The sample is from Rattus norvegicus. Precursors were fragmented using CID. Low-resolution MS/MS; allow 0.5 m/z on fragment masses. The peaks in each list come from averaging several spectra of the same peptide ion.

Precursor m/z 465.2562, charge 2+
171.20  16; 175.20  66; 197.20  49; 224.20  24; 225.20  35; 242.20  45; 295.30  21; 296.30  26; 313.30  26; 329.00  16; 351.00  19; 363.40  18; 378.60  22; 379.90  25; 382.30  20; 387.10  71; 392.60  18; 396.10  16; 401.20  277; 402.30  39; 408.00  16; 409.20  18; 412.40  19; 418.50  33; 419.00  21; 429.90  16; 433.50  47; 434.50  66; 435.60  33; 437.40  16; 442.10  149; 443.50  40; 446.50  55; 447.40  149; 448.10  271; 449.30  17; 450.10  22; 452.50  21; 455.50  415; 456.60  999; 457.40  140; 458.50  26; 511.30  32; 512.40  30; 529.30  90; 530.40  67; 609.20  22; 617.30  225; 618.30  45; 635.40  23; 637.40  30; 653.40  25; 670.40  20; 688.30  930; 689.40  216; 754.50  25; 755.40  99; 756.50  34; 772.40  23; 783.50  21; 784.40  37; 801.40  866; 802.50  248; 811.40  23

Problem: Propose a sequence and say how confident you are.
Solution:
1) KLASEPER: 99%

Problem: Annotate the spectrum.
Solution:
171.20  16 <?>; 175.20  66 <y1>; 197.20  49 <?>; 224.20  24 <b2-H2O>; 225.20  35 <b2-NH3>; 242.20  45 <b2>; 295.30  21 <b3-H2O>; 296.30  26 <b3-NH3>; 313.30  26 <b3>; 329.00  16 <?>; 351.00  19 <?>; 363.40  18 <?>; 378.60  22 <?>; 379.90  25 <?>; 382.30  20 <b4-H2O>; 387.10  71 <?>; 392.60  18 <?>; 396.10  16 <?>; 401.20  277 <y3>; 402.30  39 <y3 iso1>; 408.00  16 <?>; 409.20  18 <?>; 412.40  19 <?>; 418.50  33 <?>; 419.00  21 <?>; 429.90  16 <?>; 433.50  47 <?>; 434.50  66 <?>; 435.60  33 <?>; 437.40  16 <?>; 442.10  149 <?>; 443.50  40 <?>; 446.50  55 <?>; 447.40  149 <?>; 448.10  271 <?>; 449.30  17 <?>; 450.10  22 <?>; 452.50  21 <?>; 455.50  415 <?>; 456.60  999 <precursor-H2O^2>; 457.40  140 <?>; 458.50  26 <?>; 511.30  32 <b5-H2O>; 512.40  30 <?>; 529.30  90 <b5>; 530.40  67 <?>; 609.20  22 <?>; 617.30  225 <y5>; 618.30  45 <y5 iso1>; 635.40  23 <?>; 637.40  30 <?>; 653.40  25 <?>; 670.40  20 <y6-H2O>; 688.30  930 <y6>; 689.40  216 <y6 iso1>; 754.50  25 <?>; 755.40  99 <b7>; 756.50  34 <b7 iso1>; 772.40  23 <?>; 783.50  21 <y7-H2O>; 784.40  37 <y7-NH3>; 801.40  866 <y7>; 802.50  248 <y7 iso1>; 811.40  23 <?>

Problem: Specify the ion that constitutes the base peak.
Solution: m/z 456.60 is assigned as precursor-H2O^2, that is, the whole peptide after loss of water.

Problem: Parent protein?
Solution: Zinc-alpha-2-glycoprotein (Azgp1, Q63678), residues 240 to 247.

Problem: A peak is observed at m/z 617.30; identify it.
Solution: The signal at m/z 617.30 corresponds to y5, namely the last 5 residues (SEPER), charge 1+.

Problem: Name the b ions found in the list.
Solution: b2, b3, b5 and b7.